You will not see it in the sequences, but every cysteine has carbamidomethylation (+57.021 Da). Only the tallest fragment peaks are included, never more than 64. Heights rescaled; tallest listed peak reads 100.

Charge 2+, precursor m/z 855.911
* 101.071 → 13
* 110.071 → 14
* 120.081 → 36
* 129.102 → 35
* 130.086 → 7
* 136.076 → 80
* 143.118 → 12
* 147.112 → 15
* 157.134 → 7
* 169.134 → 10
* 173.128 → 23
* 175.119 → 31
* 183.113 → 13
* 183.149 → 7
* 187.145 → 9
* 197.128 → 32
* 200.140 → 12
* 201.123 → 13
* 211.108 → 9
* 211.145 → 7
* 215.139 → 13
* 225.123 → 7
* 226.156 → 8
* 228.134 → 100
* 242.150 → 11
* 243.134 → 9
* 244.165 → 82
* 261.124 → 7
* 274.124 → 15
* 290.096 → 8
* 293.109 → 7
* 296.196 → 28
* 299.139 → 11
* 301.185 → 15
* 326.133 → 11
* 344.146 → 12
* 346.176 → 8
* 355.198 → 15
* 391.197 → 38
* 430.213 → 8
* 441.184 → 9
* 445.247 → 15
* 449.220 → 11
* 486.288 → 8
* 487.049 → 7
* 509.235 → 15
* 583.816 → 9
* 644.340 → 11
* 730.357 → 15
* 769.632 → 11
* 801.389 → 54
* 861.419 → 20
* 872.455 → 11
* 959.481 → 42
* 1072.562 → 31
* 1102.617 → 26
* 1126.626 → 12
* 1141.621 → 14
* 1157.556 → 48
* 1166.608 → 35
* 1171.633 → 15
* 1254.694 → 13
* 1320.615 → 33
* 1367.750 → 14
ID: LNYYDQLADELEPK - firm
Formula: C77H115N17O27
Backbone bonds with an ion: 8 of 13
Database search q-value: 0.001
Observed mass: 1709.807 Da
Order taken from the database: L1-N2, D5-L7, D9-E10, L11-E12
Peak annotations: 101.07 (immonium Q) | 129.10 (y1-H2O) | 130.09 (y1-NH3) | 136.08 (immonium Y) | 147.11 (y1) | 200.14 (a2) | 211.11 (b2-NH3) | 215.14 (internal EL-CO) | 225.12 (internal EL-H2O) | 226.16 (y2-H2O) | 228.13 (b2) | 242.15 (internal QL) | 243.13 (internal EL) | 244.17 (y2) | 355.20 (y3-H2O) | 391.20 (b3) | 449.22 (y8-NH3++) | 486.29 (y4) | 730.36 (y6) | 801.39 (y7) | 1157.56 (y10) | 1320.62 (y11)

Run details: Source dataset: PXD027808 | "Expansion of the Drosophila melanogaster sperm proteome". The specimen is from Drosophila melanogaster. Sample conditions: strain: w1118; material: sperm from seminal vesicles; time: 7 days old; medium: cornmeal medium. The peptides come from proteins digested with trypsin. Spectra from Q Exactive.